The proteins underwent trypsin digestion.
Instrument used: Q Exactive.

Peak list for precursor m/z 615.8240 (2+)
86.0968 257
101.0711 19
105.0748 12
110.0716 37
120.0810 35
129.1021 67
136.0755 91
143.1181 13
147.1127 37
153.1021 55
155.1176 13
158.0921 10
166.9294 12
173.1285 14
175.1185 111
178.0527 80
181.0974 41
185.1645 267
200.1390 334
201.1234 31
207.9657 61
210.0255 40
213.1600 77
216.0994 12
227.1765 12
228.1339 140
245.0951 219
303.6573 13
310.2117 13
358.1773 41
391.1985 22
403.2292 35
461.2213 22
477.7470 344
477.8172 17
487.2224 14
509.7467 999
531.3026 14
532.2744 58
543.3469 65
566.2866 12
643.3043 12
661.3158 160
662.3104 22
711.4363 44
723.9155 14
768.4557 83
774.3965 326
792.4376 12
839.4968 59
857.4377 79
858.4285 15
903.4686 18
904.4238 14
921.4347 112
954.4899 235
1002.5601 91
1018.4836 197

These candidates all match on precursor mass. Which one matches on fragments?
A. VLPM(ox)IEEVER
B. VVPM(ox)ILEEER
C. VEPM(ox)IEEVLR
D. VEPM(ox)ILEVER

Option A. Matched b and y fragment ions: 12 for A, 2 for B, 2 for C and 4 for D.

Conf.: very strong
Fragment matches:
175.1185: y1
403.2292: y3
532.2744: y4
661.3158: y5
774.3965: y6
921.4347: y7
461.2213: y7++
1018.4836: y8
509.7467: y8++
566.2866: y9++
213.1600: b2
310.2117: b3
158.0921: y1-NH3
643.3043: y5-H2O
857.4377: y7-CH4SO
954.4899: y8-CH4SO
477.7470: y8-CH4SO++
185.1645: a2
245.0951: PM(ox) internal
358.1773: LPM(ox) internal
487.2224: PM(ox)IE internal
86.0968: imm. L/I